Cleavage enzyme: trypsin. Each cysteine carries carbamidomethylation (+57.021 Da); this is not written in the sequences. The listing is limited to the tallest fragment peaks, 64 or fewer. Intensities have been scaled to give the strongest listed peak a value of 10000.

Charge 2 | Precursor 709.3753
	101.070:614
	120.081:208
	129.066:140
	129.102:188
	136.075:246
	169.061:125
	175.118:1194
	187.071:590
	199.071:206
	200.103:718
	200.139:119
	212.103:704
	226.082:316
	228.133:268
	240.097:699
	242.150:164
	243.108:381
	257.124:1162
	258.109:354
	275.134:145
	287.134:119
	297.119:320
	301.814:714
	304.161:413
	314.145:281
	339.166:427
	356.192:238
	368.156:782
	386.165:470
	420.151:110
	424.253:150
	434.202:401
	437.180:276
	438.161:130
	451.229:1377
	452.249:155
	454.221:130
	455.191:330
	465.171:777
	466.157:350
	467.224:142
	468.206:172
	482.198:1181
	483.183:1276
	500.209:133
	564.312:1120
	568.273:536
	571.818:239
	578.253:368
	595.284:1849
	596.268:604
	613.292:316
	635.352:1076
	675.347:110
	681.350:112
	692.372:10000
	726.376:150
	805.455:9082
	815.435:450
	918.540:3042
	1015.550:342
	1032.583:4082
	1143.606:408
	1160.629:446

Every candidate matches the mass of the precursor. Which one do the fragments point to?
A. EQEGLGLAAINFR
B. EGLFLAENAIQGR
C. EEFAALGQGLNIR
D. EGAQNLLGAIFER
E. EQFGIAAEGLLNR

The peptide is EGAQNLLGAIFER (D). In terms of matched b and y ions, the counts are 3 for A, 2 for B, 1 for C, 15 for D and 3 for E.

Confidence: very strong
Peaks accounted for: 101.07 is immonium Q | 120.08 is immonium F | 129.07 is internal GA | 169.06 is b2-H2O | 175.12 is y1 | 187.07 is b2 | 200.10 is internal AQ | 200.14 is internal NL-CO | 228.13 is internal NL | 240.10 is b3-H2O | 242.15 is internal LGA | 243.11 is internal QN | 257.12 is internal GAQ | 258.11 is b3 | 287.13 is y2-NH3 | 304.16 is y2 | 314.15 is internal AQN | 356.19 is internal QNL | 368.16 is b4-H2O | 386.17 is b4 | 434.20 is y3-NH3 | 451.23 is y3 | 482.20 is b5-H2O | 483.18 is b5-NH3 | 500.21 is b5 | 564.31 is y4 | 571.82 is y10-H2O^2 | 595.28 is b6-H2O | 596.27 is b6-NH3 | 613.29 is b6 | 635.35 is y5 | 675.35 is y6-NH3 | 692.37 is y6 | 726.38 is b7 | 805.46 is y7 | 918.54 is y8 | 1015.55 is y9-NH3 | 1032.58 is y9 | 1143.61 is y10-NH3